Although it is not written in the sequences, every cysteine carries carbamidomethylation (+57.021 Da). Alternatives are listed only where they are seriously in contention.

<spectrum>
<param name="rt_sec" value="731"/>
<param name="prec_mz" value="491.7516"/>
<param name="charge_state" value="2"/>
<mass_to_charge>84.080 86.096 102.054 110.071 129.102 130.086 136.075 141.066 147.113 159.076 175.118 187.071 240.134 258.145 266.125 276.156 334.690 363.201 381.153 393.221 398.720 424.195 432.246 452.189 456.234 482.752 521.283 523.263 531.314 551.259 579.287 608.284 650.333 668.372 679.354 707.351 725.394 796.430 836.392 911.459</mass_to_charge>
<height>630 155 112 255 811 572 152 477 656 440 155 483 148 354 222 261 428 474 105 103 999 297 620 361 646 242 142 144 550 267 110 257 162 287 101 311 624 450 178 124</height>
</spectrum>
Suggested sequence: ADAGHVGVEK, confident
Formula: C41H67N13O15
Mass error: +0.7 ppm
Cleavages seen: 9 of 9
Residues whose order the peaks leave open: none
Peak annotations:
398.720	y8(2+)
129.102	y1-H2O
147.113	y1
456.234	y9(2+)
84.080	imm K-NH3
725.394	y7
432.246	y4
130.086	y1-NH3
531.314	y5
187.071	b2
363.201	y7(2+)
796.430	y8
159.076	a2
334.690	y6(2+)
452.189	b5
258.145	y2-H2O
707.351	b8
424.195	a5
668.372	y6
551.259	b6
276.156	y2
608.284	b7
110.071	imm H
266.125	int AGH
836.392	b9
523.263	a6
911.459	y9
102.054	imm E
381.153	int DAGH
679.354	a8

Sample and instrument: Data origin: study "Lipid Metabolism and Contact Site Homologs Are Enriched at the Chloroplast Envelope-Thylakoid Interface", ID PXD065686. Material from Lathyrus oleraceus was analysed. The sample: material: chloroplast membrane fraction; extract: sucrose gradient membrane fraction, in-gel tryptic digest. Proteins were proteolysed with trypsin. Note that the instrument was Orbitrap Eclipse.